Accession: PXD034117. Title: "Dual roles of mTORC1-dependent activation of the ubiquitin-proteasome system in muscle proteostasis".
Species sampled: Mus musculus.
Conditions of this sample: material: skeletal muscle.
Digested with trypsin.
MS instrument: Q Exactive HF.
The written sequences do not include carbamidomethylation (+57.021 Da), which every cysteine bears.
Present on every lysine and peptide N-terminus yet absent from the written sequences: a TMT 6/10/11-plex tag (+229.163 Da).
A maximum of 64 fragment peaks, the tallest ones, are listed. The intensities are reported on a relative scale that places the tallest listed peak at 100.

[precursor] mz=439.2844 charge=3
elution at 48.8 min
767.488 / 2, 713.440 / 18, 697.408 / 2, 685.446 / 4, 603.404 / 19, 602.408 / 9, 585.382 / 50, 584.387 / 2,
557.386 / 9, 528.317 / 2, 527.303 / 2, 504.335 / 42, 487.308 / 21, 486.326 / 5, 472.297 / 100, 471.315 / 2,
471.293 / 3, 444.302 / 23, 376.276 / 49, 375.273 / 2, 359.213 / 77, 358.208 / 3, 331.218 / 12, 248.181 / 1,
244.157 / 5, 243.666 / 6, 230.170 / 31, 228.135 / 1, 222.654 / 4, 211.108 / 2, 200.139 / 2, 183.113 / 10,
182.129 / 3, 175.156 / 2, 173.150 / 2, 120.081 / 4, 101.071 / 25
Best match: EIIQVQK (secure, 99%)
Theoretical neutral mass: 1314.8277 Da | Matched intensity: 89% | Bonds covered: 6 of 6 | Protein: Titin (Ttn, A2ASS6) | Protein's organism: Mus musculus | Observed mass: 1314.831 Da | Order taken from the database: none
Fragment assignments:
imm(Q): 101.071
QV-28 internal: 200.139
QV internal: 228.135
whole tag: 230.170
y2-17(2+): 244.157
a1: 331.218
b1: 359.213
y1: 376.276
a2: 444.302
b2: 472.297
y2-18: 486.326
y2-17: 487.308
y2: 504.335
a3: 557.386
b3: 585.382
y3: 603.404
a4: 685.446
b4: 713.440